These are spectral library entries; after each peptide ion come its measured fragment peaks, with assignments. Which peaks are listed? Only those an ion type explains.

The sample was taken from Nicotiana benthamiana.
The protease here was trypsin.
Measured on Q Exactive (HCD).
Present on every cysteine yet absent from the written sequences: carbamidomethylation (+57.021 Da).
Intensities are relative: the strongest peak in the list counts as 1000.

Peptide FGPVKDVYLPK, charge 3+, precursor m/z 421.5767
961.570   75 [y8]; 906.471   43 [b8]; 862.503   229 [y7]; 844.488   40 [y7-18]; 743.410   39 [b7]; 734.408   204 [y6]; 702.382   61 [internal PVKDVY]; 644.338   29 [b6]
558.327   172 [y10(2+)]; 539.318   35 [internal PVKDV]; 529.816   142 [y9(2+)]; 520.315   104 [y4]; 506.257   31 [internal KDVY]; 491.251   46 [internal DVYL]; 481.289   43 [y8(2+)]; 440.249   67 [internal PVKD]
431.754   68 [y7(2+)]; 423.241   41 [y7-17(2+)]; 382.242   50 [internal GPVK]; 378.164   89 [internal DVY]; 357.249   127 [y3]; 353.546   82 [y9(3+)]; 343.198   39 [internal VKD]; 325.222   43 [internal PVK]
254.150   58 [internal GPV]; 244.165   1000 [y2]; 226.155   242 [y2-18]; 205.097   160 [b2]; 197.129   94 [internal PV]; 177.102   222 [a2]; 169.133   254 [internal PV-28]; 155.082   182 [internal GP]
P(correct): 0.99

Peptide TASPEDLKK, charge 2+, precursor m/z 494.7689
887.487   37 [y8]; 816.442   952 [y7]; 798.432   74 [y7-18]; 729.410   1000 [y6]; 712.394   19 [y6-17]; 711.399   53 [y6-18]; 632.364   45 [y5]; 583.313   32 [internal PEDLK]
503.322   33 [y4]; 485.768   44 [parent-18(2+)]; 455.213   34 [internal PEDL]; 429.161   33 [internal SPED]; 408.727   113 [y7(2+)]; 399.722   56 [y7-18(2+)]; 388.293   40 [y3]; 365.210   124 [y6(2+)]
356.203   49 [y6-18(2+)]; 342.130   43 [internal PED]; 275.208   35 [y2]; 260.124   41 [b3]; 185.092   20 [internal SP]; 173.092   233 [b2]; 159.077   22 [internal AS]
P(correct): 0.99

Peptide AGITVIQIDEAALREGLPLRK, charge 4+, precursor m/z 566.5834
911.529   345 [b9]; 854.989   470 [y15(2+)]; 846.475   310 [y15-17(2+)]; 845.982   111 [y15-18(2+)]; 790.958   1000 [y14(2+)]; 734.416   943 [y13(2+)]; 676.902   422 [y12(2+)]; 612.382   285 [y11(2+)]
576.865   164 [y10(2+)]; 555.350   85 [b6]; 513.350   106 [y4]; 442.268   160 [b5]; 343.197   74 [b4]; 325.186   146 [b4-18]; 242.150   308 [b3]; 215.139   84 [internal IT]
201.123   261 [internal TV]; 197.128   240 [internal IT-18]; 173.128   323 [internal TV-28]; 171.112   93 [internal GI]
P(correct): 0.99

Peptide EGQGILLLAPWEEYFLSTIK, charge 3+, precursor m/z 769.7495
1483.752   155 [y12]; 1412.708   1000 [y11]; 1315.657   422 [y10]; 1129.575   866 [y9]; 1111.560   118 [y9-18]; 1000.533   703 [y8]; 895.525   241 [b9]; 877.510   163 [b9-18]
871.490   616 [y7]; 852.354   110 [internal PWEEYF]; 824.488   201 [b8]; 806.474   116 [b8-18]; 742.875   149 [y12(2+) M+1]; 742.373   148 [y12(2+)]; 711.400   542 [b7]; 706.857   863 [y11(2+)]
694.379   162 [b7-17]; 693.399   339 [b7-18]; 598.320   271 [b6]; 580.308   400 [b6-18]; 561.362   259 [y5]; 542.222   179 [internal PWEE]; 485.232   147 [b5]; 467.224   324 [b5-18]
448.277   417 [y4]; 413.180   365 [internal PWE]; 361.244   172 [y3]; 354.140   270 [b4-18]; 297.118   208 [b3-18]; 284.137   613 [internal PW]; 260.195   130 [y2]; 256.144   414 [internal PW-28]
227.175   305 [internal IL]; 215.139   285 [internal TI]; 197.128   182 [internal TI-18]; 186.087   117 [internal GQ]; 159.091   443 [imm(W)]
P(correct): 0.99

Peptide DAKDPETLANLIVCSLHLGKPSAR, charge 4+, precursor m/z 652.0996
1225.645   148 [y11]; 1055.507   240 [b10]; 941.459   154 [b9]; 870.429   249 [b8]; 868.481   154 [y16(2+)]; 865.497   292 [y8]; 848.468   233 [y8-17]; 832.967   401 [y15(2+)]
775.945   170 [y14(2+)]; 757.338   431 [b7]; 739.334   222 [b7-18]; 728.437   209 [y7]; 719.405   795 [y13(2+)]; 662.860   1000 [y12(2+)]; 615.357   305 [y6]; 613.327   504 [y11(2+)]
471.233   148 [b9(2+)]; 430.240   278 [y4]; 175.119   251 [y1]
P(correct): 0.99